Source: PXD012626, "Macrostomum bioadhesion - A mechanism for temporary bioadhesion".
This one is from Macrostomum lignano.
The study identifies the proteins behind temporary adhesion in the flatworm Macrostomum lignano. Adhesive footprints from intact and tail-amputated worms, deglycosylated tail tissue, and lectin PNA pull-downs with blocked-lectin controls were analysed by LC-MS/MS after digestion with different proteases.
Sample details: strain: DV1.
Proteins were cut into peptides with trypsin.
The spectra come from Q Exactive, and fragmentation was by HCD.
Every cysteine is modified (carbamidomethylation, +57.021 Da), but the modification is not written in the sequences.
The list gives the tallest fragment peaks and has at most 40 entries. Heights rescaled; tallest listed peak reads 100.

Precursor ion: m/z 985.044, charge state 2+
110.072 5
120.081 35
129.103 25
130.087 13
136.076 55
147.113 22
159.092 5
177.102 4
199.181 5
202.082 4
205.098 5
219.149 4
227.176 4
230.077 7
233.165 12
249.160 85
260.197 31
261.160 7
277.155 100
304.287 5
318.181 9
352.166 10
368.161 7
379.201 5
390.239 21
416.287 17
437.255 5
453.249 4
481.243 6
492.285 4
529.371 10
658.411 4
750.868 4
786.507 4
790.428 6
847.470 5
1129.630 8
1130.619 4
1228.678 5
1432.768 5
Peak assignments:
120.08 imm(F)
129.10 y1-18
130.09 y1-17
136.08 imm(Y)
147.11 y1
177.10 int(FG-28)
199.18 int(LL-28)
202.08 int(ND-28)
205.10 int(FG)
227.18 int(LL)
230.08 int(ND)
233.17 int(LF-28)
249.16 a2
260.20 y2
261.16 int(LF)
277.16 b2
318.18 int(LFG)
352.17 int(FGF)
390.24 b3
416.29 y4
529.37 y5
658.41 y6
786.51 y7
790.43 y14^2+
1129.63 y10
First choice: YLLFGFVNNDKEIGVLK (99%)
Elemental formula: C94H145N21O25; Calculated mass: 1968.0720 Da; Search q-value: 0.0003; Residues the ladder does not order: Y1-L2, F4-V7, N8-D10, G14-V15